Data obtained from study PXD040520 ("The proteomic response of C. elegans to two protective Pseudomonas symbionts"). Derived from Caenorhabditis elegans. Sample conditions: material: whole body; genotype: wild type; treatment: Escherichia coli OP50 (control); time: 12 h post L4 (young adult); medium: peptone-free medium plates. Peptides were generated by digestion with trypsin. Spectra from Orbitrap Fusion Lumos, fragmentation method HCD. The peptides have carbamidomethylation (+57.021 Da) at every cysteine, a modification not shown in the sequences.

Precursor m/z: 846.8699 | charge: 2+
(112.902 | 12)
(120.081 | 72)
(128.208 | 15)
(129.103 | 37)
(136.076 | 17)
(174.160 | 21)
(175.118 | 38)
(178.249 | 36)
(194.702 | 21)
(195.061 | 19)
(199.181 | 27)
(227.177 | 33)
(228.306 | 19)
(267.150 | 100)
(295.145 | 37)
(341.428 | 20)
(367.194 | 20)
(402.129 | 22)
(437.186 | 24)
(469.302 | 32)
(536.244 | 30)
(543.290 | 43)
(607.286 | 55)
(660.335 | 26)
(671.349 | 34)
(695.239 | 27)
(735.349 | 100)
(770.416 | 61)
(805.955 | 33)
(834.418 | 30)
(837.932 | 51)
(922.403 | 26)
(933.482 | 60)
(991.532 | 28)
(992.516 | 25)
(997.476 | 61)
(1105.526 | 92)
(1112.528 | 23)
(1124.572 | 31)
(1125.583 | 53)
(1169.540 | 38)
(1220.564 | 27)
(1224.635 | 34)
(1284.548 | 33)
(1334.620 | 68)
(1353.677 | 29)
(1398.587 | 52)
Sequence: FFNDGDYVQAVM[Oxidation]DR, probability 0.99
Chemical formula: C74H105N19O25S
Precursor error: +0.2 ppm
Explained intensity: 55%
Bonds covered: 10 of 13
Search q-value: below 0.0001
Protein: Alpha-1,4 glucan phosphorylase (pygl-1, Q9N5U1)
Position in protein: 291-304
Annotated peaks: F immonium 120.081; Y immonium 136.076; y1 175.118; a2 267.150; b2 295.145; y3 437.186; y4 536.244; y5-CH4SO 543.290; y5 607.286; y6-CH4SO 671.349; y6 735.349; y7-CH4SO 770.416; y7 834.418; y8-CH4SO 933.482; y8 997.476; y10-CH4SO 1105.526; y10 1169.540; y11 1284.548; y12 1398.587